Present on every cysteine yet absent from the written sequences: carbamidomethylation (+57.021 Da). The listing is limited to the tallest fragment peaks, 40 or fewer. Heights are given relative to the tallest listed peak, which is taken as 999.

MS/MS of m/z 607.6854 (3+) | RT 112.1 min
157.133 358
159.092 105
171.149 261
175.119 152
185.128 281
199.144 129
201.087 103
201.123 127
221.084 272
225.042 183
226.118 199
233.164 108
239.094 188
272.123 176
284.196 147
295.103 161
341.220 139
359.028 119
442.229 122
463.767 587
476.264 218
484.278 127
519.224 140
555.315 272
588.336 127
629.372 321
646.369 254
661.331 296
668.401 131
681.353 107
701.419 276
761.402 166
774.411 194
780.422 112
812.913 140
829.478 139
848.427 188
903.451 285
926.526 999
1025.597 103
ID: ALVAEALQVPQLAAEAVK - firm, 99%
Mods: none | Chemical formula: C82H141N21O25 | Bonds covered: 10 of 17 | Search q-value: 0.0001 | Residues the ladder does not order: A1-L2, A4-E5, A13-K18
Peak assignments:
157.133	a(2)
185.128	b(2)
201.087	internal-AE
226.118	internal-PQ
272.123	internal-AEA
284.196	b(3)
341.220	internal-LQV
442.229	internal-EALQ
463.767	y(9)^2
484.278	b(5)
555.315	b(6)
588.336	y(6)
668.401	b(7)
701.419	y(7)
829.478	y(8)
926.526	y(9)
1025.597	y(10)

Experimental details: Taxon: Cricetulus griseus. Sample details: strain: CHO-K1 (monoclonal antibody producing); material: cells; medium: SFM-II; treatment: temperature shift to 31 °C. Enzymatic digestion was performed using trypsin. Spectra were acquired by HCD fragmentation; the instrument was Orbitrap Eclipse.